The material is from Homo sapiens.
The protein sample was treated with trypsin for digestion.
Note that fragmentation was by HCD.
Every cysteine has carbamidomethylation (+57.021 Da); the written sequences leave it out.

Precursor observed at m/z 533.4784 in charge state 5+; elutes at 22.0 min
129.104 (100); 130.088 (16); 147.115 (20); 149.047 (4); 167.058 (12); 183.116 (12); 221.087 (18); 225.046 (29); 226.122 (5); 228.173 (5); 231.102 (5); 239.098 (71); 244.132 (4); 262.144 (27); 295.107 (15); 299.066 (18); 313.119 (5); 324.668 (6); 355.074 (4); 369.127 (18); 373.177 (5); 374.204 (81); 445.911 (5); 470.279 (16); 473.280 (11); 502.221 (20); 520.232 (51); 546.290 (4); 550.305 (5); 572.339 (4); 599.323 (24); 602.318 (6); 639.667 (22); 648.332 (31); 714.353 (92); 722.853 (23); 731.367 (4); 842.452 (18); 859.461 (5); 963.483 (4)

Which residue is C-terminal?
K = lysine.

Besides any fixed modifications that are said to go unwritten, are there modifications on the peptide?
No, none.

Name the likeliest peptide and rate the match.
#1 ARIEEDKKETEDKKTDVKEEDK (0.99)

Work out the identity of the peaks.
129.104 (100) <y_1-H2O>; 130.088 (16) <y_1-NH3>; 147.115 (20) <y_1>; 149.047 (4) <unknown>; 167.058 (12) <unknown>; 183.116 (12) <unknown>; 221.087 (18) <unknown>; 225.046 (29) <unknown>; 226.122 (5) <unknown>; 228.173 (5) <VK internal>; 231.102 (5) <ET internal>; 239.098 (71) <unknown>; 244.132 (4) <y_2-H2O>; 262.144 (27) <y_2>; 295.107 (15) <unknown>; 299.066 (18) <unknown>; 313.119 (5) <unknown>; 324.668 (6) <y_5 2+>; 355.074 (4) <unknown>; 369.127 (18) <unknown>; 373.177 (5) <y_3-H2O>; 374.204 (81) <y_6 2+>; 445.911 (5) <unknown>; 470.279 (16) <b_4>; 473.280 (11) <DKKT internal>; 502.221 (20) <y_4-H2O>; 520.232 (51) <y_4>; 546.290 (4) <y_9 2+>; 550.305 (5) <unknown>; 572.339 (4) <unknown>; 599.323 (24) <b_5>; 602.318 (6) <unknown>; 639.667 (22) <b_16 3+>; 648.332 (31) <y_5>; 714.353 (92) <b_6>; 722.853 (23) <b_12 2+>; 731.367 (4) <unknown>; 842.452 (18) <b_7>; 859.461 (5) <unknown>; 963.483 (4) <y_8>

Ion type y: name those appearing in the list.
y1, y2, y4, y5, y6, y8 and y9.

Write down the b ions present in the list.
b4, b5, b6, b7, b12 and b16.